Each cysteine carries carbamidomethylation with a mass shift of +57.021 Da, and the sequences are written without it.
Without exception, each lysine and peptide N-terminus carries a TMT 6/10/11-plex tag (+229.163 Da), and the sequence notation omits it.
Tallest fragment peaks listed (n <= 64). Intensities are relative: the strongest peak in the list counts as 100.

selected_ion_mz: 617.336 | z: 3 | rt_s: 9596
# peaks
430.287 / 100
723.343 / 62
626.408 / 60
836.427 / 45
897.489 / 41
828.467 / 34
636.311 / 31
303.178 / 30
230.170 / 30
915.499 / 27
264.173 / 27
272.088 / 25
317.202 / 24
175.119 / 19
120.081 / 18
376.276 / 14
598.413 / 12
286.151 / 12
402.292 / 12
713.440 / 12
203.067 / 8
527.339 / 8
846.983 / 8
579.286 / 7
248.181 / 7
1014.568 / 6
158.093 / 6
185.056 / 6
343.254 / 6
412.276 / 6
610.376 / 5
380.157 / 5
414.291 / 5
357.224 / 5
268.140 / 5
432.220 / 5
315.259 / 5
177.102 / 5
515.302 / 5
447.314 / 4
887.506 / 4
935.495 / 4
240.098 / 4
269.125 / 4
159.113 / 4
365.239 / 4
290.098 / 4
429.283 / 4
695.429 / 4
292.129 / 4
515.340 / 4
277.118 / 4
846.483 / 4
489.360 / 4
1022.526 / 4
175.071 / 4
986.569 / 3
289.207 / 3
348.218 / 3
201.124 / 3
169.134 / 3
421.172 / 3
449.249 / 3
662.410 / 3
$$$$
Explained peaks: y1 175.119 | y2 303.178 | y3 432.220 | y4 579.286 | y5 636.311 | y6 723.343 | y7 836.427 | y8 935.495 | y9 1022.526 | b1 317.202 | b2 430.287 | b3 527.339 | b4 626.408 | b5 713.440 | b6 828.467 | b7 915.499 | b8 1014.568 | y1-NH3 158.093 | y2-NH3 286.151 | b2-H2O 412.276 | b5-H2O 695.429 | b7-H2O 897.489 | a1 289.207 | a2 402.292 | a4 598.413 | a7 887.506 | a8 986.569 | internal SD-CO 175.071 | internal SD-H2O 185.056 | internal LS 201.124 | internal SD 203.067 | internal SDS-H2O 272.088 | internal FE 277.118 | internal SDS 290.098 | internal SGF 292.129 | internal SGFE 421.172 | immonium F 120.081 | tag ion 230.170
Proposed peptide: SLPVSDSVLSGFEQR
Confidence: 0.99
Mods: only the fixed ones | Molecular formula: C78[13C]4H133N20[15N]O27 | Share of listed intensity explained: 82% | From protein: Complement component C8 gamma chain (C8G, P07360) | Precursor neutral mass: 1848.986 Da

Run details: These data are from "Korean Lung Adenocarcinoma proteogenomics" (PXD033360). The sample was prepared from Homo sapiens. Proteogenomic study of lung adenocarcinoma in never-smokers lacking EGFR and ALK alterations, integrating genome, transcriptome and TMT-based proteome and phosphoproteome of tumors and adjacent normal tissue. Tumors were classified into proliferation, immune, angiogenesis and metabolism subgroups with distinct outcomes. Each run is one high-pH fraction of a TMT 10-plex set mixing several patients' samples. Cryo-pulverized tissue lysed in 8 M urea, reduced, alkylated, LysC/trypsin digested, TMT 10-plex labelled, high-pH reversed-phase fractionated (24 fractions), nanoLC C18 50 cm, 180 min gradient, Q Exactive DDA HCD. Recorded for this sample: material: lung tissue; clinical group: never-smoker lung adenocarcinoma without EGFR or ALK alteration; extract: tryptic peptides, high-pH reversed-phase fraction, global proteome; fraction: 20. Proteolytic enzyme: trypsin. Recorded with HCD fragmentation (instrument: Q Exactive).